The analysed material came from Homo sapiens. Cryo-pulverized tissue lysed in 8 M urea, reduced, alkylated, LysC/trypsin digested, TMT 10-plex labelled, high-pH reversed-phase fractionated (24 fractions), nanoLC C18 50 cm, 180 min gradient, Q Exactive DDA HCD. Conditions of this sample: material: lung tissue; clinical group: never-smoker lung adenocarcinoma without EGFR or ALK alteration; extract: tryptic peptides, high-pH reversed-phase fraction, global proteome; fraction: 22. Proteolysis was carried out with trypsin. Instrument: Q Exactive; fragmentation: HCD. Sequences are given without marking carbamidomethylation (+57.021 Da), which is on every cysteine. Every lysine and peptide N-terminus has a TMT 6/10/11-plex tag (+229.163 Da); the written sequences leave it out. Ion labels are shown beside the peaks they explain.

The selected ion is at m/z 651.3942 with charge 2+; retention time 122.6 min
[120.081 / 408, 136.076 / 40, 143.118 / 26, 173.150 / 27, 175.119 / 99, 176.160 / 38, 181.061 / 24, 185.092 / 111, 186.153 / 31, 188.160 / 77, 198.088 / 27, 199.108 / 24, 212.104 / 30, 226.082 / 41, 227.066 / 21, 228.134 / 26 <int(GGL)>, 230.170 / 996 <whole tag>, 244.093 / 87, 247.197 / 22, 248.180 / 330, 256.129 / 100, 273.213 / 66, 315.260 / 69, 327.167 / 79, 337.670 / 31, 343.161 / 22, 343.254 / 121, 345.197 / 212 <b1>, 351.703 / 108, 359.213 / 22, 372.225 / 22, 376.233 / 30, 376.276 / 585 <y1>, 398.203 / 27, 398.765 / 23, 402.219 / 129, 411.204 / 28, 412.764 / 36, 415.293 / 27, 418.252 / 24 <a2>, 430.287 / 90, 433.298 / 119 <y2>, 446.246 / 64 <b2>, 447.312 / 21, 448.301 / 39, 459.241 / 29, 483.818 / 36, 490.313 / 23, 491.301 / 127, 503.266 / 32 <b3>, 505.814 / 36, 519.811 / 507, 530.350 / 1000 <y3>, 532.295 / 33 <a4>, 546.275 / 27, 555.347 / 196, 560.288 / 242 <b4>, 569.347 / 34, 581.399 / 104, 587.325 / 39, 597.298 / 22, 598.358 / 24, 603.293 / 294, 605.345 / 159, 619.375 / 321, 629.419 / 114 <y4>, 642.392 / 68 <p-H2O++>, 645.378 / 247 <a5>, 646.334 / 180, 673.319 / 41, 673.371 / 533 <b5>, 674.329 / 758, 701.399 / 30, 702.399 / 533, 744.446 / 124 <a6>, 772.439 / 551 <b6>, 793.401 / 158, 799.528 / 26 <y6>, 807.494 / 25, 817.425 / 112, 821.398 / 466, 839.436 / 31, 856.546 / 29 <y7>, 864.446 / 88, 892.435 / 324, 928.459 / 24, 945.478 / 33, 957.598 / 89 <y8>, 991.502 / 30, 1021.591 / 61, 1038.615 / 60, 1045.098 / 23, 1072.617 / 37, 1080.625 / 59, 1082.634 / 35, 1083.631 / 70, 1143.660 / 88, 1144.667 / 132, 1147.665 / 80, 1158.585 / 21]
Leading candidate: DTGGLVPGK [very high, 99%]
Formula: C52[13C]8H102N12[15N]2O17
Theoretical neutral mass: 1300.7756 Da
Protein match: HEAT repeat-containing protein 5A (HEATR5A, Q86XA9)
Protein positions: 1668-1676
Organism: Homo sapiens
Precursor neutral mass: 1300.774 Da